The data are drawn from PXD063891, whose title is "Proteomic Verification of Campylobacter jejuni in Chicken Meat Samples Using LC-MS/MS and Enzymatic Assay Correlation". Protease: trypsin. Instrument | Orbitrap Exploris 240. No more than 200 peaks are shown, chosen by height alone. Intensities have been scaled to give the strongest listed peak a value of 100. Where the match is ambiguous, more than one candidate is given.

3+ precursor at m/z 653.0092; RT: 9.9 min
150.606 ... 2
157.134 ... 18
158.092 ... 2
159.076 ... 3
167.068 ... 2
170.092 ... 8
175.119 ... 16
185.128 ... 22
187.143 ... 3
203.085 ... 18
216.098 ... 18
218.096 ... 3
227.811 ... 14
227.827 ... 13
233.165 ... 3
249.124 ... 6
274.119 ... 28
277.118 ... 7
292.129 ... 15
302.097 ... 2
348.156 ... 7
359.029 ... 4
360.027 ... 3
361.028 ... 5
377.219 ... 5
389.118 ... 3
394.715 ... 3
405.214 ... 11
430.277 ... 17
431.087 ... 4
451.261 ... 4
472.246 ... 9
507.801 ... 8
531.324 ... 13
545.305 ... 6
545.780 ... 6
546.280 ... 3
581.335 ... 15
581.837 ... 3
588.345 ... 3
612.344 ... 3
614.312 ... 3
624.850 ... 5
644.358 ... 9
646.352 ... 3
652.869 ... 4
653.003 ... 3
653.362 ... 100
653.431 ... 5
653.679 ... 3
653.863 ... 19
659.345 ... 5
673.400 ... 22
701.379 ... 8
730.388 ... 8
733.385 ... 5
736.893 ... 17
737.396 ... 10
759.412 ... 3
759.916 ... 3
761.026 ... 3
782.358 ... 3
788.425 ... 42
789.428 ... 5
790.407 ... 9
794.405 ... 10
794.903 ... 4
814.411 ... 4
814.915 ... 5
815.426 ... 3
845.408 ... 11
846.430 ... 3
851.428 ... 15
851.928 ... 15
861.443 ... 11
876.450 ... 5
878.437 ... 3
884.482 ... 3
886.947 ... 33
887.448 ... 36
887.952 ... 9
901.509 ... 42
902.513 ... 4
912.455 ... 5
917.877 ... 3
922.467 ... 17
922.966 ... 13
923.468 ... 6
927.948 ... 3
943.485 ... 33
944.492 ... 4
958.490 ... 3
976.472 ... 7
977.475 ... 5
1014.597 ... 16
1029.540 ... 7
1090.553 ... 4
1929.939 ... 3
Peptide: LAANDAGRIVDAGSDAVVSR - confident
PTMs: none; Monoisotopic mass: 1956.0025 Da; Precursor error: +1.7 ppm; Share of listed intensity explained: 31%; Bonds covered: 13 of 19; Residues whose order the peaks leave open: G7-V10, A16-S19
Ion assignments: 157.134 [a2], 158.092 [y1-NH3], 175.119 [y1], 185.128 [b2], 531.324 [y5], 646.352 [y6], 701.379 [y14++], 733.385 [y7], 736.893 [y15++], 737.396 [y15++ isotope], 790.407 [y8], 794.405 [y16++], 794.903 [y16++ isotope], 851.428 [y17++], 851.928 [y17++ isotope], 861.443 [y9], 878.437 [y18-NH3++], 886.947 [y18++], 887.448 [y18++ isotope], 887.952 [y18++ 2nd isotope], 922.467 [y19++], 922.966 [y19++ isotope], 923.468 [y19++ 2nd isotope], 976.472 [y10], 977.475 [y10 isotope]
Looks chimeric with: TNFPEENSVLR (2+, m/z 653.32): 216.098 [b2], 588.345 [y5], 846.430 [y7], 943.485 [y8], 1090.553 [y9]